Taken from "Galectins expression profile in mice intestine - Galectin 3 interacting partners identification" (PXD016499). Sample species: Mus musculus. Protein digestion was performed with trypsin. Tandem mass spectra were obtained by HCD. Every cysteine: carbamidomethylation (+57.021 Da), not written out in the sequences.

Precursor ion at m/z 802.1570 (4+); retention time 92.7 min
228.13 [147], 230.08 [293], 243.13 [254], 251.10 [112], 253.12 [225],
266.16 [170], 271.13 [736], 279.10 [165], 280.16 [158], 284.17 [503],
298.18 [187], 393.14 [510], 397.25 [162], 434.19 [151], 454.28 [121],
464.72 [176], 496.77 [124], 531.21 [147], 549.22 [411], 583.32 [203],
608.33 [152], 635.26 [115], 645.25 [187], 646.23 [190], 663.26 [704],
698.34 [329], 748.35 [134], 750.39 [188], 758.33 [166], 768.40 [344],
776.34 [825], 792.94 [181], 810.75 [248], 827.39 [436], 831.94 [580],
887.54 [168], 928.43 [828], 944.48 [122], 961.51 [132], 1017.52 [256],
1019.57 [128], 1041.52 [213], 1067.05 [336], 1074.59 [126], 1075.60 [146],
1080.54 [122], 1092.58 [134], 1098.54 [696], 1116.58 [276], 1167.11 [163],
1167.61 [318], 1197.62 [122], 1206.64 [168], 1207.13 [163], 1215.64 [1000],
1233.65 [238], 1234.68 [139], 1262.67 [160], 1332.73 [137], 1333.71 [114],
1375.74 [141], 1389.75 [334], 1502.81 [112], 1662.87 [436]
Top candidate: [+42.0106]-LDYDNIPTVVFSHPPIGTVGLTEDEAVHK (probable, 90%)
Mass error: +0.3 ppm; Share of listed intensity explained: 81%; Bonds covered: 19 of 28; Protein's organism: Mus musculus; Observed mass: 3204.599 Da; Order taken from the database: L1-D2, F11-H13, P14-T18, A26-V27, H28-K29
Labelled peaks:
284.17,y2 +HK
454.28,y4 +AV
583.32,y5 +E
698.34,y6 +D
827.39,y7 +E
928.43,y8 +T
464.72,y8^2
1041.52,y9 +L
1098.54,y10 +G
1197.62,y11 +V
1662.87,y16
831.94,y16^2
1017.52,y19^2 +FSH
1067.05,y20^2 +V
1116.58,y21^2 +V
1167.11,y22^2 +T
1215.64,y23^2 +P
810.75,y23^3
271.13,b2 +[+42.0106]-LD
434.19,b3 +Y
549.22,b4 +D
663.26,b5 +N
776.34,b6 +I
266.16,y2-H2O
1080.54,y10-H2O
1206.64,y23-H2O^2
1207.13,y23-NH3^2
253.12,b2-H2O
531.21,b4-H2O
645.25,b5-H2O
646.23,b5-NH3
758.33,b6-H2O
243.13,a2
635.26,a5
748.35,a6
228.13,int(NI)
230.08,int(DN)
251.10,int(DY-CO)
279.10,int(DY)
280.16,int(PTV-H2O)
298.18,int(PTV)
393.14,int(YDN)
397.25,int(PTVV)
1167.61,y22^2 13C